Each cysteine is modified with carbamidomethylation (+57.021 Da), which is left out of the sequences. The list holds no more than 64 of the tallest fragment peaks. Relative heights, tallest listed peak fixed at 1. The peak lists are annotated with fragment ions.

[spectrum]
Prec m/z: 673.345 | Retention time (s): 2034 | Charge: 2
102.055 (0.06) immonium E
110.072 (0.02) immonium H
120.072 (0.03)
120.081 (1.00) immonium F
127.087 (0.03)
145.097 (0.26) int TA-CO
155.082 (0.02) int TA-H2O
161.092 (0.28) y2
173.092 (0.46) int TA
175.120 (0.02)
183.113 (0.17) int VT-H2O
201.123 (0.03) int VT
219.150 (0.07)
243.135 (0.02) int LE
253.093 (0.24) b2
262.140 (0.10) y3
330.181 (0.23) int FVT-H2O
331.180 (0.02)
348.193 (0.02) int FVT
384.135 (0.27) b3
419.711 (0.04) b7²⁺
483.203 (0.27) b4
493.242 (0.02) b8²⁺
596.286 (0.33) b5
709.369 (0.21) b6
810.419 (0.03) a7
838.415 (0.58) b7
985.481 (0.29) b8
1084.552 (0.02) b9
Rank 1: DHMVLLEFVTAA
Confidence in the match: 99%
Calculated monoisotopic mass: 1344.6748 Da; Matched intensity: 97%; Backbone bonds with an ion: 9 of 11; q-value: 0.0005; Taxon: Aequorea victoria; Cleavage: one end was not made by the enzyme; Stretches of unproven order: D1-H2

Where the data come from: Species of origin: Homo sapiens. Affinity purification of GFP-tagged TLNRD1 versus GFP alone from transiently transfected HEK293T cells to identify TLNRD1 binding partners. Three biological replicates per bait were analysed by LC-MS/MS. Cleavage enzyme: trypsin. Instrument = Orbitrap Fusion Lumos; fragmentation = HCD.